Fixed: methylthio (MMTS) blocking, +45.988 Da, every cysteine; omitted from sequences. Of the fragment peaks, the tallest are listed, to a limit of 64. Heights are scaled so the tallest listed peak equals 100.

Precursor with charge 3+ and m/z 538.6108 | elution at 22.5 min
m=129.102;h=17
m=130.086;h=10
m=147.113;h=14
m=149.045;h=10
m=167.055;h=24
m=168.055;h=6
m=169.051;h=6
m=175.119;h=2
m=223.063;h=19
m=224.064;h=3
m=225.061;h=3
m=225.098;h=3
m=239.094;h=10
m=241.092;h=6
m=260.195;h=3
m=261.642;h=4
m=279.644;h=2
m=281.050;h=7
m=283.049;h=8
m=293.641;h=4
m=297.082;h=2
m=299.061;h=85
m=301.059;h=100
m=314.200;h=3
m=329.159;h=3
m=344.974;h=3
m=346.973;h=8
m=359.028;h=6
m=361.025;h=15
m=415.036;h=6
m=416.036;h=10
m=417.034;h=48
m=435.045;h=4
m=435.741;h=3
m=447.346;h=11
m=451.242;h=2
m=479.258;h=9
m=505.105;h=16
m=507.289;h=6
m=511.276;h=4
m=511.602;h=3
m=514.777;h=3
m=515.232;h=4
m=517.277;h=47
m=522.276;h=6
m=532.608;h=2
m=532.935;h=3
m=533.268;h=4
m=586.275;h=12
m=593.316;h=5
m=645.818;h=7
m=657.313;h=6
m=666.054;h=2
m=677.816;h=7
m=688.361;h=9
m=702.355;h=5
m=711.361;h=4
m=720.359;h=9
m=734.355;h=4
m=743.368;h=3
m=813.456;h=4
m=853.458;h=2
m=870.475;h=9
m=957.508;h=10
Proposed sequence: RM(ox)GPGAASGGERPNLK
How sure: near certain
Not ruled out: n/a
PTMs: oxidation on M2
Chemical formula: C65H112N24O22S
Calculated monoisotopic mass: 1612.8104 Da
Mass error: +0.1 ppm
Cleavages seen: 7 of 15
From protein: Ras-related protein Rab-1B (RAB1B, Q9H0U4)
Position in protein: 172-187
Neutral mass: 1612.811 Da
Order taken from the database: R1-A6, G10-E11, R12-N14
Peak labels:
147.11,y1
260.20,y2
314.20,y5(2+)
813.46,y7
870.48,y8
435.74,y8(2+)
957.51,y9
479.26,y9(2+)
514.78,y10(2+)
586.28,b6
293.64,b6(2+)
657.31,b7
329.16,b7(2+)
677.82,b14(2+)
734.36,b15(2+)
129.10,y1-H2O
130.09,y1-NH3
853.46,y8-NH3
720.36,y15-H2O(2+)
451.24,b5-CH4SO
522.28,b6-CH4SO
593.32,b7-CH4SO
517.28,precursor-CH4SO(3+)
532.61,precursor-H2O(3+)
532.94,precursor-NH3(3+)
533.27,precursor-NH3(3+) M+1

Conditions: Organism: Homo sapiens. Experimental condition: strain: HEK293T; material: cells (anti-FLAG immunoprecipitate); time: 48 h after transfection. Peptides were produced with trypsin as the protease. Fragmentation was carried out by HCD, with Q Exactive as the instrument.